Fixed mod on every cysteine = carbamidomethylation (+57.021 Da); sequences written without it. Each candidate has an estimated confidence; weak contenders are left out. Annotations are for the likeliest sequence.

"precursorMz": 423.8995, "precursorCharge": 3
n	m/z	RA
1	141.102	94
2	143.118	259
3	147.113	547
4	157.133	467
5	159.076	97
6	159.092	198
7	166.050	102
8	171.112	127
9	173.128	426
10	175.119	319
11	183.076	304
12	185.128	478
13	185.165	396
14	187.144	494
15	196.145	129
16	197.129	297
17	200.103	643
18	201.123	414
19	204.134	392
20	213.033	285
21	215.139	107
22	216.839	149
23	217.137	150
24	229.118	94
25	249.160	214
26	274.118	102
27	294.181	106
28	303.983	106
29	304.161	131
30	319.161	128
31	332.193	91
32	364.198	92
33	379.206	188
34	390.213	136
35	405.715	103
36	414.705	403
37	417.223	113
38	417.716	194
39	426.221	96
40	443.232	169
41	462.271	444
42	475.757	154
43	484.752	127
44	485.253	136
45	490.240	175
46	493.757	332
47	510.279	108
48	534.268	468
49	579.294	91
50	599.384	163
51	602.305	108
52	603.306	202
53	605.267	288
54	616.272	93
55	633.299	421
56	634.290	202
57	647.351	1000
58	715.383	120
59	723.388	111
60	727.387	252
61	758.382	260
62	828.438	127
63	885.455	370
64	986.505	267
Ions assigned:
| m/z | ion |
|---|---|
| 147.113 | y1+ |
| 157.133 | a2+ |
| 185.128 | b2+ |
| 294.181 | y2+ |
| 364.198 | y7++ |
| 405.715 | y8-H2O++ |
| 443.232 | y9++ |
| 462.271 | y4+ |
| 484.752 | y10-H2O++ |
| 485.253 | y10-H2O++ isotope |
| 493.757 | y10++ |
| 727.387 | y7+ |
| 828.438 | y8+ |
| 885.455 | y9+ |
| 986.505 | y10+ |
Peptide: IAVTGTGAHPAFK
Reliability: 0.90
Mods: none | Precursor mass error: -8.7 ppm | Cleavages seen: 8 of 12 | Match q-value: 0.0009 | Protein match: Glutathione peroxidase 7 (GPX7, A6QLY2) | Protein's organism: Bos taurus | Observed mass: 1268.677 Da | Residues the ladder does not order: I1-A2, G7-H9, P10-A11

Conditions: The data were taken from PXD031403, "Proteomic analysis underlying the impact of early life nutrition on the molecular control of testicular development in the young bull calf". The sample is from Bos taurus. Protease for the digest: trypsin. The mass spectrometer used was Q Exactive, with HCD as the fragmentation method.